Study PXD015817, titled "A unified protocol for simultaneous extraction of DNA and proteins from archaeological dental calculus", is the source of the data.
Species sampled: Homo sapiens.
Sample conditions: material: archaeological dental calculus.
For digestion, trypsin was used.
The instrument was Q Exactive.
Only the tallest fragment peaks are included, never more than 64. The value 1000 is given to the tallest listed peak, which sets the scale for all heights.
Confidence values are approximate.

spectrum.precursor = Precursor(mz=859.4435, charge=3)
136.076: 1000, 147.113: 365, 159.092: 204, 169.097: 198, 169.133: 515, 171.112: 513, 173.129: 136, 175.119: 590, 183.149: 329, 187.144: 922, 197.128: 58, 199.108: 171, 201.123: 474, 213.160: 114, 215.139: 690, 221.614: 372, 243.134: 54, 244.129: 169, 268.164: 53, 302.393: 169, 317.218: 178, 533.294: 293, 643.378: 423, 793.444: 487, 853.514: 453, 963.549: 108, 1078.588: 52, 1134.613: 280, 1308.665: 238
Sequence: TLN[Deamidated]QPDSQLQLTTGNGLFLSEGLK with an M+1 precursor
Reliability: 35%
Competing matches: TLNQ[Deamidated]PDSQLQLTTGNGLFLSEGLK with an M+1 precursor - 10%; TLN[Deamidated]QPDSQLQ[Deamidated]LTTGNGLFLSEGLK - 10%; TLNQPDSQ[Deamidated]LQ[Deamidated]LTTGNGLFLSEGLK - 5%
Observed mass: 2575.309 Da (M+1 peak)
Ions assigned for the leading candidate:
ion	m/z
y1	147.113
a2	187.144
b2-H2O	197.128
b2	215.139
y3	317.218
y5	533.294
y7	793.444
y9	963.549
y11	1134.613